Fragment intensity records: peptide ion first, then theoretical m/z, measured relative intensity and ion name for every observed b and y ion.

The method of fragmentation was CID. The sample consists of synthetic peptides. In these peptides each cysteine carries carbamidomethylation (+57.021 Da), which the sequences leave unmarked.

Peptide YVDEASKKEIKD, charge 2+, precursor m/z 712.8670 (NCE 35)
262.140 42 y2
263.139 16 b2
375.224 46 y3
378.166 26 b3
397.190 1 b7^2
424.248 7 y7^2
459.766 5 y8^2
461.237 3 b8^2
504.266 20 y4
507.209 19 b4
524.288 57 y9^2
578.246 10 b5
581.801 207 y10^2
582.301 207 b10^2
631.335 33 y11^2
632.361 82 y5
646.348 999 b11^2
665.278 32 b6
760.456 23 y6
793.373 24 b7
847.488 66 y7
918.525 62 y8
921.468 40 b8
1047.568 35 y9
1050.510 67 b9
1162.595 70 y10
1163.594 218 b10

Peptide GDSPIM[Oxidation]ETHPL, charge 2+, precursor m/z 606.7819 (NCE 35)
173.056 1 b2
229.155 86 y2
260.088 17 b3
357.140 9 b4
366.214 154 y3
428.715 6 y7^2
467.261 82 y4
470.225 53 b5
477.242 999 y8^2
492.708 9 b9^2
520.758 581 y9^2
541.235 13 b10^2
578.271 32 y10^2
596.304 132 y5
617.260 40 b6
743.339 221 y6
746.303 39 b7
847.350 120 b8
856.423 52 y7
953.476 118 y8
984.409 77 b9
1040.508 16 y9
1081.462 1 b10

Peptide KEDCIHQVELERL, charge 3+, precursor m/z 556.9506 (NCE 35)
209.126 2 y3^2
258.145 14 b2
267.105 2 b4^2
288.203 75 y2
330.190 2 y5^2
373.172 49 b3
379.724 9 y6^2
392.176 189 b6^2
417.246 103 y3
443.753 50 y7^2
456.206 376 b7^2
505.740 225 b8^2
512.283 184 y8^2
530.330 223 y4
533.202 9 b4
568.825 22 y9^2
570.261 92 b9^2
626.803 52 b10^2
646.286 82 b5
648.840 211 y10^2
659.372 522 y5
691.324 57 b11^2
706.354 489 y11^2
758.441 503 y6
769.375 8 b12^2
770.875 999 y12^2
783.345 305 b6
886.499 209 y7
911.404 15 b7
1010.472 3 b8
1023.558 45 y8
1136.642 3 y9
1139.515 2 b9
1252.599 1 b10
1296.673 1 y10

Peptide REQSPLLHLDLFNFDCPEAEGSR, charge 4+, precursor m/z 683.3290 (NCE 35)
251.124 3 b4^2
260.130 5 y5^2
262.151 30 y2
286.151 5 b2
319.172 120 y3
321.179 2 b8^3
356.193 6 b6^2
373.177 433 y7^2
397.216 9 b10^3
414.210 5 b3
448.215 144 y4
453.193 367 y8^2
481.264 13 b8^2
483.933 34 b12^3
501.242 19 b4
510.706 82 y9^2
519.252 224 y5
521.947 26 b13^3
584.240 95 y10^2
595.320 76 b10^2
598.294 40 b5
609.313 545 b15^3
636.284 38 y16^3
641.262 68 y11^2
648.295 169 y6
651.862 228 b11^2
662.656 243 b16^3
673.979 194 y17^3
711.378 15 b6
711.674 15 y18^3
714.796 12 y12^2
725.396 384 b12^2
745.348 934 y7
771.338 17 y13^2
782.418 839 b13^2
804.714 5 b20^3
815.722 25 y21^3
823.722 61 b21^3
824.462 66 b7
828.852 28 y14^2
852.732 52 b22^3
855.952 452 b14^2
858.736 28 y22^3
885.394 41 y15^2
905.378 192 y8
913.465 704 b15^2
953.923 23 y16^2
961.521 15 b8
993.481 999 b16^2
1020.405 76 y9
1042.007 2 b17^2
1074.605 3 b9
1106.528 25 b18^2
1115.533 2 y19^2
1142.047 11 b19^2
1159.050 1 y20^2
1167.474 8 y10
1189.632 3 b10
1223.079 3 y21^2
1235.079 4 b21^2
1449.785 1 b12
1656.696 1 y14